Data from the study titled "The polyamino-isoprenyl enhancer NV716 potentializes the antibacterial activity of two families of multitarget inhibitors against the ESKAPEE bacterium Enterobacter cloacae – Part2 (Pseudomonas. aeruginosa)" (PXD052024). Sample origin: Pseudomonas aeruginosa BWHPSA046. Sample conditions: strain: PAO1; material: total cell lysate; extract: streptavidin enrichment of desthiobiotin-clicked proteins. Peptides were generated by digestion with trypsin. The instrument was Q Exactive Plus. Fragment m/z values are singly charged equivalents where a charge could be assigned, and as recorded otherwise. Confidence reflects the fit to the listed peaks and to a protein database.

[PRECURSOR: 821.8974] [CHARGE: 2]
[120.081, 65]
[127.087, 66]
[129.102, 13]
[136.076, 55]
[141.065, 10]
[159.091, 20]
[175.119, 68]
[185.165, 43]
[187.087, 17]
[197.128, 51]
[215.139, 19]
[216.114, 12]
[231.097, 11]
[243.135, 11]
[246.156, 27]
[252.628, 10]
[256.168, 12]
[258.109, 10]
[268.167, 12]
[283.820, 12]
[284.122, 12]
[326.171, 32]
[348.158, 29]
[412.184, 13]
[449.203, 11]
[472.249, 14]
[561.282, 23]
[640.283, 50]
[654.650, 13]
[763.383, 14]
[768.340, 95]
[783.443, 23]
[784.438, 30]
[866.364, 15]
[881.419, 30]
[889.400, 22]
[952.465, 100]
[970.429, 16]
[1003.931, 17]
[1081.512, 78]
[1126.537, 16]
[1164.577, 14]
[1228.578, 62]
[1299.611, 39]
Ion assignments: 175.119: y1, 246.156: y2, 640.283: y5, 768.340: y6, 881.419: y7, 952.465: y8, 1081.512: y9, 1228.578: y10, 1299.611: y11, 215.139: b2, 197.128: b2-H2O, 326.171: b3-H2O, 231.097: TE internal, 348.158: EAF internal, 449.203: TEAF internal, 120.081: F immonium, 136.076: Y immonium
Peptide candidates:
1) LTEAFEALQAC(cam)YAR - 99%
Chemical formula: C72H111N19O23S; Monoisotopic mass: 1641.7821 Da; Share of listed intensity explained: 63%; Order not fixed by the main ion series: L1-T2, A10-Y12